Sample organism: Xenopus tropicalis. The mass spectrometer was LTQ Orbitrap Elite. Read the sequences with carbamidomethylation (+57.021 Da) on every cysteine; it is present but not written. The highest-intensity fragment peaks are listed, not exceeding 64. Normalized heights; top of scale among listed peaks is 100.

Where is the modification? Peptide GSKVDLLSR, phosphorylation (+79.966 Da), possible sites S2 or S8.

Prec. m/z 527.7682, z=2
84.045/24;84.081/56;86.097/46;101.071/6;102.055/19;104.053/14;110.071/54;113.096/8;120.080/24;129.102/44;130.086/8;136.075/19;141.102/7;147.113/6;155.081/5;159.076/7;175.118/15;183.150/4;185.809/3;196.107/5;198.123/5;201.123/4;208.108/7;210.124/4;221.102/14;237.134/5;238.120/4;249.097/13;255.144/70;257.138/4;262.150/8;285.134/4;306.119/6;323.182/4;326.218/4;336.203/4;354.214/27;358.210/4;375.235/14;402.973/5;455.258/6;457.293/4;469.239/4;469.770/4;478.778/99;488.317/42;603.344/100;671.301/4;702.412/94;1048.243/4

The modified residue is S2: GS(+79.97)KVDLLSR. There is a fit between y4 at 488.317, y5 at 603.344 and y6 at 702.412 and S2, and none between y4 at 488.317, y5 at 603.344 and y6 at 702.412 and S8.

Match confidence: confident
Annotation: 603.344 (y5), 478.778 (precursor-H3PO4++), 702.412 (y6), 255.144 (b3-H3PO4), 84.081 (immonium K-NH3), 86.097 (immonium L/I), 488.317 (y4), 354.214 (b4-H3PO4), 175.118 (y1), 375.235 (y3), 262.150 (y2), 358.210 (y3-NH3), 469.239 (b5-H3PO4), 201.123 (internal-LS)